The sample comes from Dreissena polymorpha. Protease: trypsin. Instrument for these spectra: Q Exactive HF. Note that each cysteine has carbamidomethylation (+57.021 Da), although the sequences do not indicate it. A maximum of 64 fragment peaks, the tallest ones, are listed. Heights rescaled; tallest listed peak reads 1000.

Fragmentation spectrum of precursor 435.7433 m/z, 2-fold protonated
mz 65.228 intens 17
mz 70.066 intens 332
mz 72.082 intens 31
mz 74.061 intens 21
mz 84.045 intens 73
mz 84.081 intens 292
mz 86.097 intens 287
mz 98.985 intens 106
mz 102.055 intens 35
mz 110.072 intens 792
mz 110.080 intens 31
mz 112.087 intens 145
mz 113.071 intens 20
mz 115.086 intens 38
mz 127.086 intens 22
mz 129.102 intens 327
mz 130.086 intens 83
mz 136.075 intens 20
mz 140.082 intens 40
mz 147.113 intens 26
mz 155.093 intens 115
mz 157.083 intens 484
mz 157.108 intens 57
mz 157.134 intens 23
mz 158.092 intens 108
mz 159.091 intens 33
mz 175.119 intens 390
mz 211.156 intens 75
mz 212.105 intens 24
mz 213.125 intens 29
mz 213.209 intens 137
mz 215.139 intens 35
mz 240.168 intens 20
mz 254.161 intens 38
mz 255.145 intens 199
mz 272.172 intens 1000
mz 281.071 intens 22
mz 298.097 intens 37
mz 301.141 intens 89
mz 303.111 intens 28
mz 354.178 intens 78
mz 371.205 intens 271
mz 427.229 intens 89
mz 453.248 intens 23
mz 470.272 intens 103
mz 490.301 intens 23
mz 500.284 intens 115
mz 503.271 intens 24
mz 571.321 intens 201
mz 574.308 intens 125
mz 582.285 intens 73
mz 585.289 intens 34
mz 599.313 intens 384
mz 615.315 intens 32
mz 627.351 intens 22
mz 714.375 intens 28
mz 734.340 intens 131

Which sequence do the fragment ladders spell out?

The precursor has m/z 435.7433 and charge 2+, which gives a neutral mass of 869.472 Da.

y-ion ladder, read starting at the C-terminus, from H2O plus a proton (19.018):
y1 175.119: +156.101 = R
y2 272.172: +97.053 = P
y4 500.284: +228.112 = possibly D + L/I, or E + V, or M + P
y5 615.315: +115.031 = D
y6 714.375: +99.060 = V
From the last y ion to the whole peptide (MH+): 156.10 = R

b fragments, read from the N-terminus, starting with one proton (1.007):
b 371.205: +370.198 = a stretch of undetermined residues
b 470.272: +99.067 = V
b 599.313: +129.041 = E
Final b -> MH+ less water: 253.16 = possibly P + R

The sequence assigned to this spectrum is RVDVEPR, and its computed mass is 869.472 Da.

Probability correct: 99%
Peaks accounted for:
272.172 y2+
175.119 y1+
599.313 b5+
70.066 P immonium
371.205 b3+
571.321 a5+
255.145 y2-NH3+
112.087 R-NH3 immonium
500.284 y4+
158.092 y1-NH3+
470.272 b4+
427.229 parent-NH3++
354.178 b3-NH3+
84.045 E-H2O immonium
582.285 b5-NH3+
157.108 y1-H2O+
254.161 y2-H2O+
102.055 E immonium
615.315 y5+
72.082 V immonium
714.375 y6+
453.248 b4-NH3+